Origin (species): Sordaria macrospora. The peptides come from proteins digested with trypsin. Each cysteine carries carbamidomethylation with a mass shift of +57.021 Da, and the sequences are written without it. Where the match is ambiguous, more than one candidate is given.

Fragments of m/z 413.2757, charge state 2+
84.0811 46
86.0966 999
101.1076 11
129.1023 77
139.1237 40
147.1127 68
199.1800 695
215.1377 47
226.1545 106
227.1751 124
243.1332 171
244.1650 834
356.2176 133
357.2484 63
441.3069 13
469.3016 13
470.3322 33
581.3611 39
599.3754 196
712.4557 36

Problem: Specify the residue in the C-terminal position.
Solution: Lysine [K].

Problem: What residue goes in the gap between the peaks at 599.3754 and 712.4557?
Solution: Here the gap is 113.0803, a match for leucine or isoleucine (L/I) with its residue mass of 113.0841.

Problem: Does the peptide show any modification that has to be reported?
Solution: Negative.

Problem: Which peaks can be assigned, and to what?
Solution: 84.0811 is imm(K-NH3); 86.0966 is imm(L/I); 101.1076 is imm(K); 129.1023 is y1-H2O; 147.1127 is y1; 199.1800 is a2; 215.1377 is int. IE-CO; 226.1545 is y2-H2O; 227.1751 is b2; 243.1332 is int. IE; 244.1650 is y2; 356.2176 is b3; 357.2484 is y3; 441.3069 is a4; 469.3016 is b4; 470.3322 is y4; 581.3611 is y5-H2O; 599.3754 is y5; 712.4557 is y6

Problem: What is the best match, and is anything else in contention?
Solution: LIEIIPK (probable)

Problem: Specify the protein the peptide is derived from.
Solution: Alpha-actinin (SMACR_02191, A0A8S8ZRK7), residues 959 to 965 (shared; other genes: 1).